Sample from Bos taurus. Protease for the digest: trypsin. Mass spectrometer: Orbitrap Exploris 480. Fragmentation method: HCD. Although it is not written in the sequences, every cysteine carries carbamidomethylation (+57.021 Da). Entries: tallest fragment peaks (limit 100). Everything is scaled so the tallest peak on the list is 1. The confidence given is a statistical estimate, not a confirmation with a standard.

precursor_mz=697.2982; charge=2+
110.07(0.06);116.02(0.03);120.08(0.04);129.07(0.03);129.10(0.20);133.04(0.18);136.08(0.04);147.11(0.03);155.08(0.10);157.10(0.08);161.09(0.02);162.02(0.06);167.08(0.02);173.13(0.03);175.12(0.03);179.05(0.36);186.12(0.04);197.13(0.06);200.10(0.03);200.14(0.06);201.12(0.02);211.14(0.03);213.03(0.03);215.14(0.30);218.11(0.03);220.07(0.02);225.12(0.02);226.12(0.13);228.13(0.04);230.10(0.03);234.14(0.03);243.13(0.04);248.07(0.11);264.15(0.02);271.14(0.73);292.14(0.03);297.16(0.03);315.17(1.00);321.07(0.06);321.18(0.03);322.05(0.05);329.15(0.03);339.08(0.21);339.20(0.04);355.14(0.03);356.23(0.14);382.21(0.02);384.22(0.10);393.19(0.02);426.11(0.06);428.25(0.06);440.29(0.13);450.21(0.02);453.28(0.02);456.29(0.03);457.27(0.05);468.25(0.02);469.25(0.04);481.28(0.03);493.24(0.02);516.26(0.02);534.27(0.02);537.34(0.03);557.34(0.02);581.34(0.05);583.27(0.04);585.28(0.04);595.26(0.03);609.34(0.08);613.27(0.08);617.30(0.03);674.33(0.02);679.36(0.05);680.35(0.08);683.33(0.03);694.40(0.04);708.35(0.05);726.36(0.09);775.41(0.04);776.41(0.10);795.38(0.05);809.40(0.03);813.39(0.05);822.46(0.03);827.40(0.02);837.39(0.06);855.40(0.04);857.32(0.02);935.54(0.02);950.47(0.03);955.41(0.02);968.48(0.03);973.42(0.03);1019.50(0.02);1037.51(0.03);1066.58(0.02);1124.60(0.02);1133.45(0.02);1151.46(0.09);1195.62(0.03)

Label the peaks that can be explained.
179.05 y(1) | 339.08 y(2) | 426.11 y(3) | 1151.46 y(10) | 243.13 b(2) | 534.27 b(5) | 855.40 b(8) | 968.48 b(9) | 321.07 y(2)-H2O | 1133.45 y(10)-H2O | 225.12 b(2)-H2O | 516.26 b(5)-H2O | 617.30 b(6)-H2O | 674.33 b(7)-H2O | 837.39 b(8)-H2O | 950.47 b(9)-H2O | 1037.51 b(10)-H2O | 215.14 a(2) | 827.40 a(8) | 292.14 internal PGH | 393.19 internal PGHT | 450.21 internal PGHTG | 613.27 internal PGHTGY | 110.07 Imm-H | 133.04 Imm-C(cam) | 136.08 Imm-Y

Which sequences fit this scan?
ELPGHTGYLSCC
How sure: secure

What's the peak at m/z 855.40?
m/z 855.40, ion b(8), the first 8 residues (ELPGHTGY), charge 1+.

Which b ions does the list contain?
b2, b5, b8 and b9.

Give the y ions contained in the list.
y1, y2, y3 and y10.